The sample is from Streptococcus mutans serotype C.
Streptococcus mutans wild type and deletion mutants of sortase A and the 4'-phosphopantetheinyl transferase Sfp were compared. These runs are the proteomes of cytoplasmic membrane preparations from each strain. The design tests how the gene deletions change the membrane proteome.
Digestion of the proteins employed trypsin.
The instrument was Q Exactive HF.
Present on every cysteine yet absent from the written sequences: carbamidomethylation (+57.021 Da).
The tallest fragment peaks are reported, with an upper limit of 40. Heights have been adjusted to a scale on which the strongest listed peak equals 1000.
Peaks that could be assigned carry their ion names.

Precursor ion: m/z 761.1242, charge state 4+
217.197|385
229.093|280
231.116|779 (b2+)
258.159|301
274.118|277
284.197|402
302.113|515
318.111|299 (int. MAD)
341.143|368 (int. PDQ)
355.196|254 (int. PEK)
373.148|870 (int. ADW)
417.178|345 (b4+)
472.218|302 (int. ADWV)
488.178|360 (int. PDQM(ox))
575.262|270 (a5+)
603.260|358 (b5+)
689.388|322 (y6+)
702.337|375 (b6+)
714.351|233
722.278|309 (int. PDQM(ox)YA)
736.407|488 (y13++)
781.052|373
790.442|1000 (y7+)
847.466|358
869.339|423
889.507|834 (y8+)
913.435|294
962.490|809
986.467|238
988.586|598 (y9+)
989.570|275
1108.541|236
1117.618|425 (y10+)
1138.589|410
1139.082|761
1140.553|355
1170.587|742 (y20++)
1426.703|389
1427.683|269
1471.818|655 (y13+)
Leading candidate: VMADWVPDQM(ox)YAFPEKEVVTATRVDK [strong]
Modified residues: oxidation on M10 | Chemical formula: C136H209N33O42S2 | Monoisotopic mass: 3040.4674 Da | Precursor error: +0.1 ppm | Explained intensity: 57% | Bond coverage: 10 of 25 | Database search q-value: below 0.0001 | From protein: Glucosyltransferase-I (gtfB, P08987) | Organism: Streptococcus mutans | Order not shown by the fragments: V1-M2, A3-D4, P7-F13, P14-K16, A21-K26